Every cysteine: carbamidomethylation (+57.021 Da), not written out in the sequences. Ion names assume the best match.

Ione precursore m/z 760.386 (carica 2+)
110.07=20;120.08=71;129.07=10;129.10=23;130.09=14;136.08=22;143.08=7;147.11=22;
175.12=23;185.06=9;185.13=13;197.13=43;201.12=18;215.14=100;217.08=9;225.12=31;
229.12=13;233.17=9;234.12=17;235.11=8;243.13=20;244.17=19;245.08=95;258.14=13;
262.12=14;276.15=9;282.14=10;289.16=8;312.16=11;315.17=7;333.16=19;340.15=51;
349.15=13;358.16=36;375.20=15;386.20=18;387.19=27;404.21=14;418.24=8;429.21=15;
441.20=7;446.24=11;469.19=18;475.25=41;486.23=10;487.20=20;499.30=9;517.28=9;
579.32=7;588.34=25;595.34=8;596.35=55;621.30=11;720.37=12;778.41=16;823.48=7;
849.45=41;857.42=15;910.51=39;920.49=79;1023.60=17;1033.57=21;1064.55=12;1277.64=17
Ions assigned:
129.10	y(1)-H2O
130.09	y(1)-NH3
143.08	int. AA
147.11	y(1)
185.13	int. IA
201.12	int. ID-CO
215.14	a(2)
217.08	int. DE-CO
225.12	b(2)-H2O
229.12	int. ID
234.12	int. AW(+3.99)-CO
243.13	b(2)
245.08	int. DE
258.14	y(2)-H2O
262.12	int. AW(+3.99)
276.15	y(2)
333.16	int. AAW(+3.99)
340.15	b(3)-H2O
358.16	b(3)
375.20	int. AW(+3.99)L
386.20	y(3)-H2O
387.19	y(3)-NH3
404.21	y(3)
469.19	b(4)-H2O
475.25	y(4)
487.20	b(4)
517.28	y(9)²⁺
588.34	y(5)
778.41	y(6)
849.45	y(7)
920.49	y(8)
1033.57	y(9)
1277.64	y(11)
Proposed peptides:
#1 EIDEIAAW(+3.99)LAQEK (0.90)
Formula: C67H106N16O24; Theoretical neutral mass: 1518.7566 Da; Share of listed intensity explained: 63%; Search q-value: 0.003; Order not fixed by the main ion series: E1-I2

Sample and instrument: Species in the dataset: Spodoptera frugiperda and Trichoplusia ni. Recorded for this sample: strain: Sf21; material: cells; extract: tryptic peptides, high pH reversed-phase prefractionated; method: MaxQuant Andromeda peak list, HCD FTMS. Protein cleavage by trypsin. Fragments with a clear isotope pattern were recalculated as singly charged ions.